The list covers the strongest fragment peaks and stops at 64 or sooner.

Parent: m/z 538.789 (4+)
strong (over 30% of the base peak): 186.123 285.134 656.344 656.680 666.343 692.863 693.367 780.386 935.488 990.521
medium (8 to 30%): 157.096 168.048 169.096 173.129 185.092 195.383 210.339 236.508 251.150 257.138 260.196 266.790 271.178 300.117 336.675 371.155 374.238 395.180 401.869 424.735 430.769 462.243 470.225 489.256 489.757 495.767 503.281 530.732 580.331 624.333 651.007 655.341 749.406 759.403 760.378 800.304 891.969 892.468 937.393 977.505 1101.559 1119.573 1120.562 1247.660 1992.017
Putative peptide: GKPSDAVLHKEPLNYENIK
Confidence: very strong
Elemental formula: C96H154N26O30 | Intensity explained: 68% | Backbone bonds with an ion: 13 of 18 | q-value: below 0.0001 | Species: Flavobacterium johnsoniae | Order not shown by the fragments: G1-K2, D5-V7, P12-L13, I18-K19
Peak labels: {"y17^3+ iso1": 656.68, "b2": 186.12, "y8": 990.52, "y16^2+": 935.49, "y6": 780.39, "y17^3+": 656.34, "y11^2+ iso1": 693.37, "y5": 666.34, "y11^2+": 692.86, "y15^2+ iso1": 892.47, "internal PSDA": 371.16, "y9": 1119.57, "internal PS": 185.09, "y10": 1247.66, "b2-17": 169.10, "y3": 374.24, "internal PS-28": 157.10, "y8^2+": 495.77, "b7": 655.34, "internal PSDAV": 470.23, "y12^2+": 749.41, "internal PSD": 300.12, "y15^2+": 891.97, "internal LH": 251.15, "y10^2+": 624.33, "y9-18": 1101.56, "y4": 503.28, "y2": 260.20, "y11^3+": 462.24}

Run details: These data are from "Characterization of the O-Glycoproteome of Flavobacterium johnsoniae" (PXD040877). The specimen is from Flavobacterium johnsoniae UW101. Experimental condition: strain: UW101; extract: SDS-PAGE gel bands, trypsin digest. The digest was prepared with trypsin. Acquisition instrument: Orbitrap Fusion Lumos.